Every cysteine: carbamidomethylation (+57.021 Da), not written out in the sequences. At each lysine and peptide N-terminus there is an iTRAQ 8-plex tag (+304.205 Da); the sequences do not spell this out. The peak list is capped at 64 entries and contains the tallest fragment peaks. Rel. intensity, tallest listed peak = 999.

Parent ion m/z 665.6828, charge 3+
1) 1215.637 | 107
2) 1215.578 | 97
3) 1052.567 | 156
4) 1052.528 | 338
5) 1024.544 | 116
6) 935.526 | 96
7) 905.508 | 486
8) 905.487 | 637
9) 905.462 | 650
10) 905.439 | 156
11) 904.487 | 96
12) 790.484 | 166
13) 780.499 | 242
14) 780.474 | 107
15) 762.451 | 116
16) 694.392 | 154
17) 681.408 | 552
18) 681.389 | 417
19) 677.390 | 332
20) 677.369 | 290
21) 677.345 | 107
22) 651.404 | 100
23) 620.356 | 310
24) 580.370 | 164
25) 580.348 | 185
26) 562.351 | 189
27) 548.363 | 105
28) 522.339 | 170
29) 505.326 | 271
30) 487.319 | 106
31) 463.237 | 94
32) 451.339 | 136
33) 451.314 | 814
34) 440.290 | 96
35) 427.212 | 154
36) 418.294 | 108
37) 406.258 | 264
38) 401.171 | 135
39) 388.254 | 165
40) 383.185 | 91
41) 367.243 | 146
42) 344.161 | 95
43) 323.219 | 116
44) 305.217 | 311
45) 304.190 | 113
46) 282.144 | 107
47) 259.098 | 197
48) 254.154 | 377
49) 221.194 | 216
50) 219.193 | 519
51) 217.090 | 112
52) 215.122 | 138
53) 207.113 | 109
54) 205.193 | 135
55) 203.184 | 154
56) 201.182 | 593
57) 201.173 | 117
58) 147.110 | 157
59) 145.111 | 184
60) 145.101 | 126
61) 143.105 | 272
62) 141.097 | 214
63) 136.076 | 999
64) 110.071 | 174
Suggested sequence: TVDGIDFYVTEK, 0.99
PTMs: only the fixed ones | Share of listed intensity explained: 39% | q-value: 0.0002 | Source protein: SSD domain-containing protein (Ahy_B07g088955, A0A444YG35) | Position in protein: 151-162 | Protein's organism: Arachis hypogaea | Residues the ladder does not order: none
Matched peaks:
1) 1215.637 | 107 (b8)
2) 1215.578 | 97 (?)
3) 1052.567 | 156 (b7)
4) 1052.528 | 338 (?)
5) 1024.544 | 116 (?)
6) 935.526 | 96 (?)
7) 905.508 | 486 (?)
8) 905.487 | 637 (b6)
9) 905.462 | 650 (?)
10) 905.439 | 156 (?)
11) 904.487 | 96 (?)
12) 790.484 | 166 (b5)
13) 780.499 | 242 (?)
14) 780.474 | 107 (y4)
15) 762.451 | 116 (y4-H2O)
16) 694.392 | 154 (?)
17) 681.408 | 552 (y3)
18) 681.389 | 417 (?)
19) 677.390 | 332 (?)
20) 677.369 | 290 (b4)
21) 677.345 | 107 (?)
22) 651.404 | 100 (?)
23) 620.356 | 310 (b3)
24) 580.370 | 164 (y2)
25) 580.348 | 185 (?)
26) 562.351 | 189 (y2-H2O)
27) 548.363 | 105 (?)
28) 522.339 | 170 (?)
29) 505.326 | 271 (b2)
30) 487.319 | 106 (b2-H2O)
31) 463.237 | 94 (?)
32) 451.339 | 136 (?)
33) 451.314 | 814 (y1)
34) 440.290 | 96 (?)
35) 427.212 | 154 (?)
36) 418.294 | 108 (?)
37) 406.258 | 264 (b1)
38) 401.171 | 135 (internal DGID)
39) 388.254 | 165 (?)
40) 383.185 | 91 (?)
41) 367.243 | 146 (?)
42) 344.161 | 95 (?)
43) 323.219 | 116 (?)
44) 305.217 | 311 (cleaved tag)
45) 304.190 | 113 (?)
46) 282.144 | 107 (?)
47) 259.098 | 197 (?)
48) 254.154 | 377 (?)
49) 221.194 | 216 (?)
50) 219.193 | 519 (?)
51) 217.090 | 112 (?)
52) 215.122 | 138 (?)
53) 207.113 | 109 (?)
54) 205.193 | 135 (?)
55) 203.184 | 154 (?)
56) 201.182 | 593 (?)
57) 201.173 | 117 (?)
58) 147.110 | 157 (?)
59) 145.111 | 184 (?)
60) 145.101 | 126 (?)
61) 143.105 | 272 (?)
62) 141.097 | 214 (?)
63) 136.076 | 999 (imm(Y))
64) 110.071 | 174 (?)

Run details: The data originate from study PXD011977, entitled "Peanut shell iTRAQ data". The specimen is from Arachis hypogaea. Sample details: run type: fraction series; material: shell; extract: high-pH reversed-phase peptide fraction; itraq channels: mixed treatment conditions. For digestion, trypsin was used. Data were collected on TripleTOF 5600.